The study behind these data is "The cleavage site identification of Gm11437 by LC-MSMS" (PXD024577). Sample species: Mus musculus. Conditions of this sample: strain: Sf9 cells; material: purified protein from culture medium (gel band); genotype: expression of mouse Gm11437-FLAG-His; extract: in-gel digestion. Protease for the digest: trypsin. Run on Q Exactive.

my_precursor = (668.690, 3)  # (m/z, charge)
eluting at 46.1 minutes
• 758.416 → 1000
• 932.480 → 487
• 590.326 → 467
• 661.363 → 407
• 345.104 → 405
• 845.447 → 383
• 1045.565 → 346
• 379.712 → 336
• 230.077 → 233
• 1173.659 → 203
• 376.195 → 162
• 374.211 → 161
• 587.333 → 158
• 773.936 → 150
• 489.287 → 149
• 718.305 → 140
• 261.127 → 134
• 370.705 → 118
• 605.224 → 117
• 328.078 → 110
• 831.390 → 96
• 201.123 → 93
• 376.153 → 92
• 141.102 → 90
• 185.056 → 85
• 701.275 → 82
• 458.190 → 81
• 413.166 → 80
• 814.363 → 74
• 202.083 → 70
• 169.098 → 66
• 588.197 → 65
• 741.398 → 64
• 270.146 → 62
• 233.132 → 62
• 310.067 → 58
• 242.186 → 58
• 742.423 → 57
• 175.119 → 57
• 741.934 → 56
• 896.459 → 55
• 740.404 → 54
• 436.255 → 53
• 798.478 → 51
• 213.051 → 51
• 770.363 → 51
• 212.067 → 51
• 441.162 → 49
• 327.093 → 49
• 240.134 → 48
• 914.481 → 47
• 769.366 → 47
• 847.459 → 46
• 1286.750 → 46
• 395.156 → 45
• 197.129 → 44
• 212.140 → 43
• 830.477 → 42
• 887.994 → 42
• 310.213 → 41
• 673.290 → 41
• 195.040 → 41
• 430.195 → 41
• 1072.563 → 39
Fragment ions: 141.102 = int PA-28, 169.098 = int PA, 175.119 = y1, 201.123 = int LS, 202.083 = a2, 212.067 = b2-18, 213.051 = b2-17, 230.077 = b2, 233.132 = int IM(+15.99)-28, 242.186 = int IK, 261.127 = int IM(+15.99), 270.146 = int PAT, 327.093 = b3-18, 328.078 = b3-17, 345.104 = b3, 370.705 = y7-18(2+), 374.211 = int IM(+15.99)L, 376.153 = int DIM(+15.99), 376.195 = y3, 379.712 = y7(2+), 430.195 = a4, 441.162 = b4-17, 458.190 = b4, 587.333 = y11(2+), 588.197 = b5-17, 590.326 = y5, 605.224 = b5, 661.363 = y6, 701.275 = b6-17, 718.305 = b6, 740.404 = y7-18, 741.934 = y14-64(2+), 758.416 = y7, 773.936 = y14(2+), 798.478 = y15-64(2+), 814.363 = b7-17, 830.477 = y15(2+), 831.390 = b7, 845.447 = y8, 887.994 = y16(2+), 932.480 = y9, 1045.565 = y10, 1072.563 = b9, 1173.659 = y11, 1286.750 = y12
ID: DNDIM(+15.99)LIKLSSPATLNSR
ID confidence: 0.99
Runners-up: -
Elemental formula: C84H146N24O30S | Explained intensity: 87% | Bonds covered: 14 of 17 | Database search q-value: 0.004 | Measured neutral mass: 2003.048 Da | Peptide ends: one end was not made by the enzyme | Residues whose order the peaks leave open: D1-N2, T14-L15, N16-S17